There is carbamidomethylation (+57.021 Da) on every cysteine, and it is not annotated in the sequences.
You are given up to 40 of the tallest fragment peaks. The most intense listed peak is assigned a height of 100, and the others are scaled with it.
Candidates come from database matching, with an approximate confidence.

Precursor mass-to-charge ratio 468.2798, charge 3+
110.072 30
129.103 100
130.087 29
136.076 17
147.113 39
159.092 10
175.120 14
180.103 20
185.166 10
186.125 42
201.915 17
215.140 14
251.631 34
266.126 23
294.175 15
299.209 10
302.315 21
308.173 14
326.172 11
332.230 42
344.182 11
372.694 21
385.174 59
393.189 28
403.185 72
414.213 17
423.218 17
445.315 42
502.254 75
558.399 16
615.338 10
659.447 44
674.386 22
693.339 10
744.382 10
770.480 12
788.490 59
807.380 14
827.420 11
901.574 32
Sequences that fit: {"HQHVIETLIGKK": "secure"}
Elemental formula: C63H107N19O17 | Calculated monoisotopic mass: 1401.8092 Da | Intensity explained: 82% | Bond coverage: 9 of 11 | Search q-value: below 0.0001 | Source protein: T-complex protein 1 subunit epsilon (CCT5, F1MWD3) | Protein's organism: Bos taurus | Precursor neutral mass: 1401.818 Da | Residues the ladder does not order: H1-Q2, G10-K11
Matched peaks: 147.113: y1, 332.230: y3, 445.315: y4, 558.399: y5, 659.447: y6, 788.490: y7, 901.574: y8, 266.126: b2, 403.185: b3, 502.254: b4, 251.631: b4++, 615.338: b5, 308.173: b5++, 744.382: b6, 372.694: b6++, 423.218: b7++, 129.103: y1-H2O, 130.087: y1-NH3, 770.480: y7-H2O, 385.174: b3-H2O, 827.420: b7-H2O, 414.213: b7-H2O++, 186.125: int(GK), 215.140: int(TL), 299.209: int(IGK), 326.172: int(IET-H2O), 344.182: int(IET), 110.072: immonium H

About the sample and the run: The sample material stems from Bos taurus. Protease: trypsin. The measurements were made on Q Exactive.